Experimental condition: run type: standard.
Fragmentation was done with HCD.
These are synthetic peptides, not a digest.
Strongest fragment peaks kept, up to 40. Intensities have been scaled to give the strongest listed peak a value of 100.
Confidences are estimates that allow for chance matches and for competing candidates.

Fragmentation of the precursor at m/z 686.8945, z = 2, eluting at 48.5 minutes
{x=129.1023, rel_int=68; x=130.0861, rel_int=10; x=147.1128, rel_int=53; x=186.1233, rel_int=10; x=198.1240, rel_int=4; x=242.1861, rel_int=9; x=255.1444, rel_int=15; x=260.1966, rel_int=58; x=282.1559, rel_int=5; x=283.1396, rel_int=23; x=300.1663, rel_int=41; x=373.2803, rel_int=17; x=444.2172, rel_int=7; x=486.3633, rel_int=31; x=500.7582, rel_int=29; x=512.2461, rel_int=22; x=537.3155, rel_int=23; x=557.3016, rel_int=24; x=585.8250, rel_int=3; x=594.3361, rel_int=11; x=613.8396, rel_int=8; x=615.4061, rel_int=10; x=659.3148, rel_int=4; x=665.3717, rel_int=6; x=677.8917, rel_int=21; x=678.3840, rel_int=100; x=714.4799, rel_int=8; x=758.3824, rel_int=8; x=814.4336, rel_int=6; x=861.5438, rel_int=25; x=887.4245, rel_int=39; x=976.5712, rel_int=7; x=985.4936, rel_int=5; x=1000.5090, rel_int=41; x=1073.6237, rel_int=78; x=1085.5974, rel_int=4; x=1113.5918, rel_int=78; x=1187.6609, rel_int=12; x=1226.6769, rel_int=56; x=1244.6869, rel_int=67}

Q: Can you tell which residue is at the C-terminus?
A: Lysine (K)

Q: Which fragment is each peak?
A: 147.1128: y1; 260.1966: y2; 373.2803: y3; 486.3633: y4; 615.4061: y5; 714.4799: y6; 861.5438: y7; 976.5712: y8; 1073.6237: y9; 537.3155: y9^2; 1187.6609: y10; 594.3361: y10^2; 1244.6869: y11; 186.1233: b2; 300.1663: b3; 512.2461: b5; 659.3148: b6; 758.3824: b7; 887.4245: b8; 444.2172: b8^2; 1000.5090: b9; 500.7582: b9^2; 1113.5918: b10; 557.3016: b10^2; 1226.6769: b11; 613.8396: b11^2; 129.1023: y1-18; 130.0861: y1-17; 242.1861: y2-18; 585.8250: y10-17^2; 282.1559: b3-18; 283.1396: b3-17; 1085.5974: a10; 677.8917: p-18^2; 678.3840: p-17^2

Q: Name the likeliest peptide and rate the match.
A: KGNPDFVELLLK (firm)

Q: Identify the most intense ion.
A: m/z 678.3840 is assigned as p-17^2, that is, the whole peptide after loss of ammonia.

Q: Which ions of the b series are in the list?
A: b2, b3, b5, b6, b7, b8, b9, b10 and b11.

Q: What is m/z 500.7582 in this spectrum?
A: m/z 500.7582 corresponds to b9^2, i.e. the first 9 residues (KGNPDFVEL), charge 2+.

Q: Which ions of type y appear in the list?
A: y1, y2, y3, y4, y5, y6, y7, y8, y9, y10 and y11.